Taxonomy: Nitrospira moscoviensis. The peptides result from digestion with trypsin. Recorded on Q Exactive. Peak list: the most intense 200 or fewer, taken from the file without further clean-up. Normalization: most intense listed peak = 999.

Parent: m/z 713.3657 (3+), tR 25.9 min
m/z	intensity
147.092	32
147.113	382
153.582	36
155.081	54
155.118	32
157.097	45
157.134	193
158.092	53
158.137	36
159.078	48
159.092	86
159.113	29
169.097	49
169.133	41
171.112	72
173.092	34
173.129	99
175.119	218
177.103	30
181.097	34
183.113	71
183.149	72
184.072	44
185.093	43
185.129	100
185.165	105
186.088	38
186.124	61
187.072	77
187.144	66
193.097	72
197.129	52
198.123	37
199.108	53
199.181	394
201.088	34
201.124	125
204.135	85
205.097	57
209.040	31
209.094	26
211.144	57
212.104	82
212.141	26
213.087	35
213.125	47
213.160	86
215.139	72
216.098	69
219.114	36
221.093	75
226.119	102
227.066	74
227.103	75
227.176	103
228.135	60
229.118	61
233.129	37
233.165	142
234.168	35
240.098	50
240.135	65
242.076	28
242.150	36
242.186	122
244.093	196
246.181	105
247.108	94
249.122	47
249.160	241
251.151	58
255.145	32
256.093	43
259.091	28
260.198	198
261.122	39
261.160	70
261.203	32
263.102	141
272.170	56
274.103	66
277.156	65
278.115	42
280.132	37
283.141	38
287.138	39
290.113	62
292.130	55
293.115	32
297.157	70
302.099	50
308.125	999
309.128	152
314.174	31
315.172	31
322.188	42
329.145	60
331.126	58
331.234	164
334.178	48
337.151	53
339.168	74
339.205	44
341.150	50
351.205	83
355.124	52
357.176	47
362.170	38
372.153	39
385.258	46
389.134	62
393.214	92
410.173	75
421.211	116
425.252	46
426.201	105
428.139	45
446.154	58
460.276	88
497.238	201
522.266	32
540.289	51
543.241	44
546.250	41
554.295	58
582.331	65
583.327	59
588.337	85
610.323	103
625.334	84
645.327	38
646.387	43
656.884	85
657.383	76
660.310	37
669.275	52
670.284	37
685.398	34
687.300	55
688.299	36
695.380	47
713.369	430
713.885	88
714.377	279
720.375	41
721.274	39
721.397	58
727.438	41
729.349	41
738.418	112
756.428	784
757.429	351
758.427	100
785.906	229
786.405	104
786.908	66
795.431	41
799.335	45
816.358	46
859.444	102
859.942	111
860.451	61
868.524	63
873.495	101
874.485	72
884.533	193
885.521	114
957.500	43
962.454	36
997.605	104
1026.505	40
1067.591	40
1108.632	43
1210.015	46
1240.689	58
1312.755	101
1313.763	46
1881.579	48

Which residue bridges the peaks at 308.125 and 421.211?
Measured gap 113.086 versus residue mass 113.084: a match to leucine or isoleucine (L/I).

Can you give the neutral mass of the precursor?
2137.075 Da; that is (m/z − 1.00728) times 3.

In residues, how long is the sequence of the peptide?
A total of 21 residues.

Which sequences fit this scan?
- SGYLFGSGEDQLKPAGAEALK | near certain, 99%

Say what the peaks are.
147.113 y1, 226.119 int(PAG), 242.186 y2-H2O, 256.093 int(SGE-H2O), 260.198 y2, 261.203 y2 isotope, 274.103 int(SGE), 280.132 a3, 290.113 b3-H2O, 292.130 int(FGS), 297.157 int(PAGA), 302.099 int(GED), 308.125 b3, 309.128 b3 isotope, 314.174 int(EAL), 329.145 int(AGAE), 331.126 int(GSGE), 331.234 y3, 334.178 int(GYL), 357.176 int(DQL), 389.134 int(SGED), 393.214 a4, 421.211 b4, 426.201 int(PAGAE), 460.276 y4, 497.238 int(PAGAEA), 588.337 y6, 713.369 prec 3+, 738.418 y8-H2O, 756.428 y8, 757.429 y8 isotope, 758.427 y8 2nd isotope, 785.906 y16 2+, 786.405 y16 2+ isotope, 786.908 y16 2+ 2nd isotope, 859.444 y17 2+, 859.942 y17 2+ isotope, 860.451 y17 2+ 2nd isotope, 884.533 y9, 997.605 y10, 1108.632 y11-NH3, 1240.689 y12